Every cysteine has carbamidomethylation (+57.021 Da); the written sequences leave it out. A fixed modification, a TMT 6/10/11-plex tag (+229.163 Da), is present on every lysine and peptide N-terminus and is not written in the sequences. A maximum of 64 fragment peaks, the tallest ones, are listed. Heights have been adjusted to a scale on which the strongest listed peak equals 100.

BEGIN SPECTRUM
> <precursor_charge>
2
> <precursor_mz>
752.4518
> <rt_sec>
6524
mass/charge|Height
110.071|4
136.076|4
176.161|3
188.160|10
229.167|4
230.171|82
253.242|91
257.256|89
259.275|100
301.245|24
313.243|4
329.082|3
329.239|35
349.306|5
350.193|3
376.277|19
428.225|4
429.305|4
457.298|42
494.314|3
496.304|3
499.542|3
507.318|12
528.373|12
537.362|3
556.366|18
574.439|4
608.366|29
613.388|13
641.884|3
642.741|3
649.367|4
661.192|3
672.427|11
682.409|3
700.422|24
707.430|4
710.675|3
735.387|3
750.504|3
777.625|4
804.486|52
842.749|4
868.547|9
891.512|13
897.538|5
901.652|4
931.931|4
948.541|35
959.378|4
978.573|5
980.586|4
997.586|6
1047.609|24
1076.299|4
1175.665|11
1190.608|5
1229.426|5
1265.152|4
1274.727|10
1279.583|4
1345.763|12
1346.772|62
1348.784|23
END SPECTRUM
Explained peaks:
  376.28 y1
  507.32 y2
  608.37 y3
  707.43 y4
  804.49 y5
  891.51 y6
  948.54 y7
  1047.61 y8
  1175.67 y9
  329.24 b1
  457.30 b2
  556.37 b3
  613.39 b4
  700.42 b5
  997.59 b8
  682.41 b5-H2O
  301.25 a1
  429.31 a2
  528.37 a3
  672.43 a5
  230.17 cleaved tag
Ranked matches: {"VQVGSPVTMK": "high, 99%"}
PTMs: only the fixed ones | Monoisotopic mass: 1502.8896 Da | Intensity explained: 47% | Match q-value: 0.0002 | Protein match: Ciliogenesis-associated TTC17-interacting protein (MGAL_10B050850, A0A8B6ELN6) | Protein's organism: Mytilus galloprovincialis | Residues whose order the peaks leave open: none

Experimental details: The biological material was derived from Mytilus galloprovincialis. Sample details: run type: fraction series; material: gills; mixed conditions: control, solvent control (acetone) and TDCPP 10 µg/L at 7 and 28 days; extract: high pH reversed-phase peptide fraction; fraction: fraction 7. The digesting enzyme was trypsin. Instrument: LTQ Orbitrap Elite.